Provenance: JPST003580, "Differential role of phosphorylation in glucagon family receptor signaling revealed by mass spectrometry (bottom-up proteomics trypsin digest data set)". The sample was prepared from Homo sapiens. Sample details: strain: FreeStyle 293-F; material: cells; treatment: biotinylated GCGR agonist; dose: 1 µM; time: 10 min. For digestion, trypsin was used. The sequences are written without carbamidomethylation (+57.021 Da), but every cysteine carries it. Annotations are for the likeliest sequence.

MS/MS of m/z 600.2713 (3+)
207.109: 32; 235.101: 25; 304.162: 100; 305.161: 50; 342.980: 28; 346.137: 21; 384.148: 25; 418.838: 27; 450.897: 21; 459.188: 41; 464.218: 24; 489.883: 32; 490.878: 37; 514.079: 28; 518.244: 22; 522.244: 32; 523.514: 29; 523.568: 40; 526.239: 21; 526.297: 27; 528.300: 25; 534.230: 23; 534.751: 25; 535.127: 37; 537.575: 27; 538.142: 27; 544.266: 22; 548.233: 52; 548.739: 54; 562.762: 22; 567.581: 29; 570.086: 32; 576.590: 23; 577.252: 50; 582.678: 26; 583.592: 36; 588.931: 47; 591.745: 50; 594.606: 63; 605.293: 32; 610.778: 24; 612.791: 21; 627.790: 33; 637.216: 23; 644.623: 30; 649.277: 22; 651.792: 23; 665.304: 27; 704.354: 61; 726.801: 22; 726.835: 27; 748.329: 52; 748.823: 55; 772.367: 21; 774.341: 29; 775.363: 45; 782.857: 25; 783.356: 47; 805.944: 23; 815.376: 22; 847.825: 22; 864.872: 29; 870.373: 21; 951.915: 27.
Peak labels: nothing assigned
Peptide: no peptide assigned
Measured neutral mass: 1797.792 Da